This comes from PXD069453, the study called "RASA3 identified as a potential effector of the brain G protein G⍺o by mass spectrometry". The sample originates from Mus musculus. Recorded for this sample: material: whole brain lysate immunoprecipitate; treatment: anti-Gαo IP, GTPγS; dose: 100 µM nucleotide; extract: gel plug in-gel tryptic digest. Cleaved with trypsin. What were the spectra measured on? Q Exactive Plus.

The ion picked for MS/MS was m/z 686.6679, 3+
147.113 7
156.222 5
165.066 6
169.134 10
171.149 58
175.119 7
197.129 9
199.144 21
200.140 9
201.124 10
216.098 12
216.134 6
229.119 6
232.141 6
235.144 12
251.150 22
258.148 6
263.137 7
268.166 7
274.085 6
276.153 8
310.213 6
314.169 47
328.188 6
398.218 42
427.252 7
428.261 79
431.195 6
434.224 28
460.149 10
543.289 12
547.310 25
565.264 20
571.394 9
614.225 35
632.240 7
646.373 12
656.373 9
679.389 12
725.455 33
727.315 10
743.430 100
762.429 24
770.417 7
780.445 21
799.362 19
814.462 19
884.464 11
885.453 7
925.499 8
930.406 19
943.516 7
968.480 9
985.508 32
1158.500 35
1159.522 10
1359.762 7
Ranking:
* [+42.0106]-AC[+57.0215]ADATLSQITNNIDPVGR, 85%
* something unlisted, 15%
Modifications: acetylation on the N-terminus and carbamidomethylation on C2; Mass error: -1.4 ppm; Matched intensity: 27%; Bond coverage: 11 of 18; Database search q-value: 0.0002; Source protein: Guanine nucleotide-binding protein G(I)/G(S)/G(T) subunit beta-1 (Gnb1, P62874); Order not fixed by the main ion series: A1-C2, A3-D4, A5-T6, L7-I10, P16-V17
Fragment matches: 175.119 is y_1; 232.141 is y_2; 428.261 is y_4; 543.289 is y_5; 656.373 is y_6; 770.417 is y_7; 884.464 is y_8; 985.508 is y_9; 274.085 is b_2; 460.149 is b_4; 632.240 is b_6; 434.224 is y_8-NH3^2+; 968.480 is y_9-NH3; 614.225 is b_6-H2O; 727.315 is b_7-H2O